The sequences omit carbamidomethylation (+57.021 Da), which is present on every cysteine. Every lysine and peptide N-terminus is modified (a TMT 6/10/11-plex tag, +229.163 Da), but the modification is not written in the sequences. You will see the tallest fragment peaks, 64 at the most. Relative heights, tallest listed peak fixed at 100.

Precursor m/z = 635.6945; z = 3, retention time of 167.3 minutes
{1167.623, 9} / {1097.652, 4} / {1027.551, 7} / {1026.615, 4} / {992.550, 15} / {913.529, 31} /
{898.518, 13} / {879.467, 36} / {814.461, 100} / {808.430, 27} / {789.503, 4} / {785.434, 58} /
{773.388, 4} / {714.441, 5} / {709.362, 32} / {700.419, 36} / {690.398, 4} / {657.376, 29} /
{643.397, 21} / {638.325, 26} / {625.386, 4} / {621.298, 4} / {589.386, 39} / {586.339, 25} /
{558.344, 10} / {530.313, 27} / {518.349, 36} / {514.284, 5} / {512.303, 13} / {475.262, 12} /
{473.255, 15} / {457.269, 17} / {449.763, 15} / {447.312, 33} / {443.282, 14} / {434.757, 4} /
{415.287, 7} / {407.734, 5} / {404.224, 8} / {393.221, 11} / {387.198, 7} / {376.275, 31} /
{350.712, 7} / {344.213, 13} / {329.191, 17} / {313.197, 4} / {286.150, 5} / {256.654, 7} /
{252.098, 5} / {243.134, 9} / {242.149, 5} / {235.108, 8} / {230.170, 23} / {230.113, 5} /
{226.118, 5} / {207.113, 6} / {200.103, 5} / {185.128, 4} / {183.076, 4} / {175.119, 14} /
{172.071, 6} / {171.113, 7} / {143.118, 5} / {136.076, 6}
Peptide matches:
1. NVSLGNVLAVAYATQR (very strong, 99%)
Modifications: only the fixed ones
Chemical formula: C81[13C]4H142N23[15N]O25
Calculated monoisotopic mass: 1904.0683 Da
Error: -3.5 ppm
Backbone bonds with an ion: 14 of 15
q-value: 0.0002
Protein: Dipeptidyl peptidase 3 (DPP3, Q9NY33)
Location: 406-421
Neutral mass: 1904.062 Da
Order not fixed by the main ion series: T14-Q15
Fragment ions: 175.119 is y1, 404.224 is y3, 475.262 is y4, 638.325 is y5, 709.362 is y6, 808.430 is y7, 879.467 is y8, 992.550 is y9, 344.213 is b1, 443.282 is b2, 530.313 is b3, 643.397 is b4, 700.419 is b5, 814.461 is b6, 913.529 is b7, 1026.615 is b8, 1097.652 is b9, 286.150 is y2-NH3, 387.198 is y3-NH3, 621.298 is y5-NH3, 512.303 is b3-H2O, 625.386 is b4-H2O, 415.287 is a2, 143.118 is int. LG-CO, 171.113 is int. LG, 172.071 is int. GN, 185.128 is int. LA, 207.113 is int. AY-CO, 230.113 is int. TQ, 235.108 is int. AY, 242.149 is int. AVA, 136.076 is imm(Y), 230.170 is whole tag

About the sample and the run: Sample: Homo sapiens. Sample details: material: lung tissue; clinical group: never-smoker lung adenocarcinoma without EGFR or ALK alteration; extract: tryptic peptides, high-pH reversed-phase fraction, global proteome; fraction: 21. Digestion of the proteins employed trypsin. These are HCD spectra acquired on Q Exactive.